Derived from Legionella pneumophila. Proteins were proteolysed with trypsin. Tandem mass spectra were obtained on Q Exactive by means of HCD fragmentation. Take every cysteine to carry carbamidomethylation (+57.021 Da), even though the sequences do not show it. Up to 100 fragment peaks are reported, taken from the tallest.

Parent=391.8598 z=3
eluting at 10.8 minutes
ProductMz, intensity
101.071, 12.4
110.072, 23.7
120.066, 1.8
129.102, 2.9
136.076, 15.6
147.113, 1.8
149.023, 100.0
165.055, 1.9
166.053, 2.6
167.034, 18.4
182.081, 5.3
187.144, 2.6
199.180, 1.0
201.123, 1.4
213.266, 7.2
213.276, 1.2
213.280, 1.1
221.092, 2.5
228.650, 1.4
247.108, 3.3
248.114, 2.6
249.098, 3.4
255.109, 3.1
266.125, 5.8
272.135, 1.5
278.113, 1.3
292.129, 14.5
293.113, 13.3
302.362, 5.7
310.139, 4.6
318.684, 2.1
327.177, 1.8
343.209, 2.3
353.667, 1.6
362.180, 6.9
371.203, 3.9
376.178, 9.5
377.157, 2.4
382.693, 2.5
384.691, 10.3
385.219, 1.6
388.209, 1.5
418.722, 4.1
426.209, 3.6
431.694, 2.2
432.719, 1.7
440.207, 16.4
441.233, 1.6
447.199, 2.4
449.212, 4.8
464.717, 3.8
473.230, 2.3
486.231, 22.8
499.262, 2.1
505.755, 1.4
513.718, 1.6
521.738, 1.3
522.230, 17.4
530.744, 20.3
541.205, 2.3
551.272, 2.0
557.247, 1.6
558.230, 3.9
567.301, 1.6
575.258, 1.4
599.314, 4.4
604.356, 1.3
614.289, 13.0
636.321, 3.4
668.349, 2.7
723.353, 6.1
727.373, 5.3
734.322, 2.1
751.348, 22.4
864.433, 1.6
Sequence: IDRVDQHQY
Posterior probability: 99%
Modified residues: none
Theoretical neutral mass: 1172.5574 Da
Matched intensity: 38%
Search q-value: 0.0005
Precursor neutral mass: 1172.558 Da
Termini: one end was not made by the enzyme
Explained peaks:
101.07	Q immonium
110.07	H immonium
136.08	Y immonium
182.08	y1
201.12	a2
292.13	y2-H2O
293.11	y2-NH3
310.14	y2
371.20	DRV internal
385.22	b3
432.72	b7^2
447.20	y3
464.72	y7-NH3^2
473.23	y7^2
486.23	DRVD internal
499.26	RVDQ internal
521.74	y8-H2O^2
522.23	y8-NH3^2
530.74	y8^2
557.25	y4-H2O
558.23	y4-NH3
575.26	y4
599.31	b5
727.37	b6
864.43	b7